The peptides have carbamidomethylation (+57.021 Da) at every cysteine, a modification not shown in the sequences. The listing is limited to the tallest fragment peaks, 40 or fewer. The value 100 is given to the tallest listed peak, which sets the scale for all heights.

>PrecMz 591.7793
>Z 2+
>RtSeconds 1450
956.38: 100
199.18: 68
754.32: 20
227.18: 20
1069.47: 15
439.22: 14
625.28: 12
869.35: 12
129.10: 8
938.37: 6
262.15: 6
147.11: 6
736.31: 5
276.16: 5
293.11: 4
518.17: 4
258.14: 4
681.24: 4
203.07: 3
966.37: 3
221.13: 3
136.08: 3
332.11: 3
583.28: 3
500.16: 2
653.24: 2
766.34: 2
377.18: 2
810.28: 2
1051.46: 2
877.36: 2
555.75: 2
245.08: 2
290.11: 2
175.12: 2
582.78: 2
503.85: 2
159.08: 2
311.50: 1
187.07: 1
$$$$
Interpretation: LLSDEGEYEK
Posterior probability: 0.99
Chemical formula: C51H79N11O21 | Precursor mass error: -1.0 ppm | Bonds covered: 8 of 9 | Source protein: Tetratricopeptide TPR_2 repeat protein (Fjoh_0848, A5FLN2) | Protein positions: 269-278
Peak labels:
y1-18	129.10
Imm-Y	136.08
y1	147.11
EG-28 internal	159.08
EG internal	187.07
a2	199.18
SD internal	203.07
b2	227.18
DE internal	245.08
y2-18	258.14
y2	276.16
EY internal	293.11
SDE internal	332.11
y3	439.22
p-18(2+)	582.78
y5	625.28
y6-18	736.31
y6	754.32
y7	869.35
y8-18	938.37
y8	956.38
y9-18	1051.46
y9	1069.47

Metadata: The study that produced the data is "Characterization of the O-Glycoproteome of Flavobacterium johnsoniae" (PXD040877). The analysed material came from Flavobacterium johnsoniae UW101. Sample conditions: strain: UW101; extract: SDS-PAGE gel bands, trypsin digest. The enzyme used for digestion was trypsin. Instrument of acquisition: Orbitrap Fusion Lumos.